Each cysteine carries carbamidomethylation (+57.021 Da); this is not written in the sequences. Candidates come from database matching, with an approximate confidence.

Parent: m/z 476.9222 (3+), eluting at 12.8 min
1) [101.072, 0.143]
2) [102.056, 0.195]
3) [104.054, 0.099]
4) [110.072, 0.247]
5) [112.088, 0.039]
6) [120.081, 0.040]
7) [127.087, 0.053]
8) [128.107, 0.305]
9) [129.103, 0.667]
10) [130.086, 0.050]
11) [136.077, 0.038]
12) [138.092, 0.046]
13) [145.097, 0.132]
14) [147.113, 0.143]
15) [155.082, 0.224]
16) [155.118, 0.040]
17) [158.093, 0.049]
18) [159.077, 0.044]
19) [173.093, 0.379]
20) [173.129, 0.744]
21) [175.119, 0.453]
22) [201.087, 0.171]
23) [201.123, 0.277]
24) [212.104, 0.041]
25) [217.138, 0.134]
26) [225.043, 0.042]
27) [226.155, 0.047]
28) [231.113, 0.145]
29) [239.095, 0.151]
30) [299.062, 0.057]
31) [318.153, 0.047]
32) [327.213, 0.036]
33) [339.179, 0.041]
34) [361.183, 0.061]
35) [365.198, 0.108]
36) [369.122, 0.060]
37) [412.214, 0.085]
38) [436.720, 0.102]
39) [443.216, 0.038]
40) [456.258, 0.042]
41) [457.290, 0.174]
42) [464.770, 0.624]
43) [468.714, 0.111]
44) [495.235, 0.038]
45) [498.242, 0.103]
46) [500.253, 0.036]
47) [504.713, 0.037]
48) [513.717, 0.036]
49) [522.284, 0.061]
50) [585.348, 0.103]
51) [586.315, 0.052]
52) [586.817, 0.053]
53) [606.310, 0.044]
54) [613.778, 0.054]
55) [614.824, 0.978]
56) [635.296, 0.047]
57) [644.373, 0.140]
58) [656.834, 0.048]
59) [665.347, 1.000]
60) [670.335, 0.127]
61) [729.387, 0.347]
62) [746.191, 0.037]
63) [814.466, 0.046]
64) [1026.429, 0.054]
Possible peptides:
1. VTGQDQRPTGTIR [near certain, 99%]
Modified residues: none; Mass error: -2.3 ppm; Explained intensity: 47%; Bond coverage: 7 of 12; Protein match: Transcriptional regulator, LysR family (Pden_3293, A1B777); Residues: 87-99; Species: Paracoccus denitrificans; Precursor neutral mass: 1427.745 Da
Ions assigned:
1) [101.072, 0.143] "Q immonium"
2) [102.056, 0.195] "?"
3) [104.054, 0.099] "?"
4) [110.072, 0.247] "?"
5) [112.088, 0.039] "R-NH3 immonium"
6) [120.081, 0.040] "?"
7) [127.087, 0.053] "?"
8) [128.107, 0.305] "?"
9) [129.103, 0.667] "?"
10) [130.086, 0.050] "?"
11) [136.077, 0.038] "?"
12) [138.092, 0.046] "?"
13) [145.097, 0.132] "?"
14) [147.113, 0.143] "?"
15) [155.082, 0.224] "?"
16) [155.118, 0.040] "?"
17) [158.093, 0.049] "y_1-NH3"
18) [159.077, 0.044] "TG internal"
19) [173.093, 0.379] "?"
20) [173.129, 0.744] "a_2"
21) [175.119, 0.453] "y_1"
22) [201.087, 0.171] "?"
23) [201.123, 0.277] "b_2"
24) [212.104, 0.041] "?"
25) [217.138, 0.134] "?"
26) [225.043, 0.042] "?"
27) [226.155, 0.047] "?"
28) [231.113, 0.145] "?"
29) [239.095, 0.151] "?"
30) [299.062, 0.057] "?"
31) [318.153, 0.047] "?"
32) [327.213, 0.036] "?"
33) [339.179, 0.041] "?"
34) [361.183, 0.061] "?"
35) [365.198, 0.108] "?"
36) [369.122, 0.060] "?"
37) [412.214, 0.085] "?"
38) [436.720, 0.102] "?"
39) [443.216, 0.038] "?"
40) [456.258, 0.042] "y_8-NH3++"
41) [457.290, 0.174] "?"
42) [464.770, 0.624] "y_8++"
43) [468.714, 0.111] "?"
44) [495.235, 0.038] "?"
45) [498.242, 0.103] "?"
46) [500.253, 0.036] "?"
47) [504.713, 0.037] "?"
48) [513.717, 0.036] "?"
49) [522.284, 0.061] "y_9++"
50) [585.348, 0.103] "?"
51) [586.315, 0.052] "y_10++"
52) [586.817, 0.053] "y_10++ M+1"
53) [606.310, 0.044] "y_11-NH3++"
54) [613.778, 0.054] "?"
55) [614.824, 0.978] "y_11++"
56) [635.296, 0.047] "?"
57) [644.373, 0.140] "y_6"
58) [656.834, 0.048] "y_12-NH3++"
59) [665.347, 1.000] "y_12++"
60) [670.335, 0.127] "?"
61) [729.387, 0.347] "?"
62) [746.191, 0.037] "?"
63) [814.466, 0.046] "?"
64) [1026.429, 0.054] "?"

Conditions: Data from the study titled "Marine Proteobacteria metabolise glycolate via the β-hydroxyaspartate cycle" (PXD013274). Sample species: Paracoccus denitrificans PD1222. The protein sample was treated with trypsin for digestion. Acquired on Q Exactive.